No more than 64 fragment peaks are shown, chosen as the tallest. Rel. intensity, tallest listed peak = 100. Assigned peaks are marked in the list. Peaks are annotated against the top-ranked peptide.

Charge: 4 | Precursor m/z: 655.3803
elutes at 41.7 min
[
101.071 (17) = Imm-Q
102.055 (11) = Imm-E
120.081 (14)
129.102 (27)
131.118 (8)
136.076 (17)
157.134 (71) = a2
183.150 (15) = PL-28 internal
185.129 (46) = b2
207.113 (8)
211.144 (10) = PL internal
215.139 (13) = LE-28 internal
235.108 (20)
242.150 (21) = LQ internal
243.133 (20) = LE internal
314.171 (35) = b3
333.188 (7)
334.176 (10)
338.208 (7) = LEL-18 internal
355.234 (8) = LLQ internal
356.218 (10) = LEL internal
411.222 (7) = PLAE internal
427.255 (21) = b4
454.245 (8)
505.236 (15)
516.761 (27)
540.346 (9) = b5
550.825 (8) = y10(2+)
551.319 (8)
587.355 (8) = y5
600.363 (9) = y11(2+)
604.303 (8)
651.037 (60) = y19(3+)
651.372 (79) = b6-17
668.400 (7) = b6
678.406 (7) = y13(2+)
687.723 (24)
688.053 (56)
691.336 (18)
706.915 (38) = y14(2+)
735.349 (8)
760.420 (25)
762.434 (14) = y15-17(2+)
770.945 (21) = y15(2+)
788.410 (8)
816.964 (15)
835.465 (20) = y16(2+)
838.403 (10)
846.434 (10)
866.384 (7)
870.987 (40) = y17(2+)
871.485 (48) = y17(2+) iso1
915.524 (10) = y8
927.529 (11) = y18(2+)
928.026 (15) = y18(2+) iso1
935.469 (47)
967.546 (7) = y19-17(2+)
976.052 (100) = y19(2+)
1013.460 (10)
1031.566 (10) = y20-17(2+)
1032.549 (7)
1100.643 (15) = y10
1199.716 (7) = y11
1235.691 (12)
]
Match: ALELLQPLAEQGGVVGKEAKELIGR (confident)
Mods: none
Formula: C116H200N32O36
Calculated monoisotopic mass: 2617.4803 Da
Precursor error: +4.5 ppm
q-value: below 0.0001
Neutral mass: 2617.492 Da
Residues the ladder does not order: A1-L2, G13-V14, G16-K17, E18-K20, E21-R25
Apparently also in the isolation window: FILHYNFPPFSVGDTGR, charge 3, m/z 656.33; its peaks: y3 333.188; y5 505.236; y6 604.303; y7 691.336; b6 788.410; y8 838.403

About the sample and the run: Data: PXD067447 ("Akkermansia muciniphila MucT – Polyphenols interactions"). Biological source: Akkermansia muciniphila ATCC BAA-835. Sample details: strain: MucT (ATCC BAA-835); material: cells; medium: basal medium; treatment: vehicle control; time: 12 h. Digestion: trypsin. MS2 spectra: HCD, acquired on Orbitrap Exploris 480.